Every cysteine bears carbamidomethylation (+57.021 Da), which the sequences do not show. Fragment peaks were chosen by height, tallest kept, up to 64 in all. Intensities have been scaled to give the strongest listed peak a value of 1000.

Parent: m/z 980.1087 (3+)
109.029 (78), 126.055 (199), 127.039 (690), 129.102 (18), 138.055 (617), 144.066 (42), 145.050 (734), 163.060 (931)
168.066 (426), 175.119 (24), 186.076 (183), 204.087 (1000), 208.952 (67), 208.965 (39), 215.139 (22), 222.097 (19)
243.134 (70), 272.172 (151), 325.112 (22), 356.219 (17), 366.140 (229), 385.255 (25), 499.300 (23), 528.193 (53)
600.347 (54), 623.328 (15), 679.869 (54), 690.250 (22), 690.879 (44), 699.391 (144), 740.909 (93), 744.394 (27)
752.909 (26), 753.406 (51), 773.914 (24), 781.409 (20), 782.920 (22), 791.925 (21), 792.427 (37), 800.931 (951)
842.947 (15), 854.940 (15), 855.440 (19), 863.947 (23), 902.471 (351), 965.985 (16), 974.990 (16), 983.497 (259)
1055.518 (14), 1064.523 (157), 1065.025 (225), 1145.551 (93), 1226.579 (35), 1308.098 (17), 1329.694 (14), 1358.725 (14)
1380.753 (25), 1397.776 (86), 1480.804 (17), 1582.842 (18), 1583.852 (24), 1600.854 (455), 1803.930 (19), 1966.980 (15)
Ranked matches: {"IELEAN(+1540.53)KTNIPR": "high"}
Mods: an N-glycan of composition HexNAc2Hex7 on N6
Elemental formula: C118H200N20O65
Calculated monoisotopic mass: 2937.2959 Da
Intensity explained: 62%
Bond coverage: 7 of 11
Species: Macrostomum lignano
Stretches of unproven order: I1-E2, E4-K7
Fragment annotation:
109.029 (78) = unassigned, 126.055 (199) = unassigned, 127.039 (690) = unassigned, 129.102 (18) = unassigned, 138.055 (617) = ox HexNAc fragment, 144.066 (42) = ox HexNAc fragment, 145.050 (734) = unassigned, 163.060 (931) = unassigned
168.066 (426) = ox HexNAc-2H2O, 175.119 (24) = y1, 186.076 (183) = ox HexNAc-H2O, 204.087 (1000) = ox HexNAc, 208.952 (67) = unassigned, 208.965 (39) = unassigned, 215.139 (22) = a2, 222.097 (19) = unassigned
243.134 (70) = b2, 272.172 (151) = y2, 325.112 (22) = unassigned, 356.219 (17) = b3, 366.140 (229) = ox HexHexNAc, 385.255 (25) = y3, 499.300 (23) = y4, 528.193 (53) = ox Hex2HexNAc
600.347 (54) = y5, 623.328 (15) = unassigned, 679.869 (54) = unassigned, 690.250 (22) = unassigned, 690.879 (44) = unassigned, 699.391 (144) = Y0²⁺, 740.909 (93) = unassigned, 744.394 (27) = unassigned
752.909 (26) = unassigned, 753.406 (51) = unassigned, 773.914 (24) = unassigned, 781.409 (20) = b7-NH3, 782.920 (22) = unassigned, 791.925 (21) = unassigned, 792.427 (37) = unassigned, 800.931 (951) = Y1²⁺
842.947 (15) = unassigned, 854.940 (15) = unassigned, 855.440 (19) = unassigned, 863.947 (23) = unassigned, 902.471 (351) = Y2²⁺, 965.985 (16) = unassigned, 974.990 (16) = unassigned, 983.497 (259) = Y3²⁺
1055.518 (14) = unassigned, 1064.523 (157) = Y4²⁺, 1065.025 (225) = Y4²⁺ M+1, 1145.551 (93) = Y5²⁺, 1226.579 (35) = unassigned, 1308.098 (17) = unassigned, 1329.694 (14) = unassigned, 1358.725 (14) = unassigned
1380.753 (25) = unassigned, 1397.776 (86) = Y0, 1480.804 (17) = unassigned, 1582.842 (18) = unassigned, 1583.852 (24) = unassigned, 1600.854 (455) = Y1, 1803.930 (19) = Y2, 1966.980 (15) = unassigned

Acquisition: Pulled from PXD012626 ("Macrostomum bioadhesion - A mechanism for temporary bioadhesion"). Taxon: Macrostomum lignano. Sample conditions: strain: DV1. Protease for the digest: trypsin. Instrument: Q Exactive; fragmentation: HCD.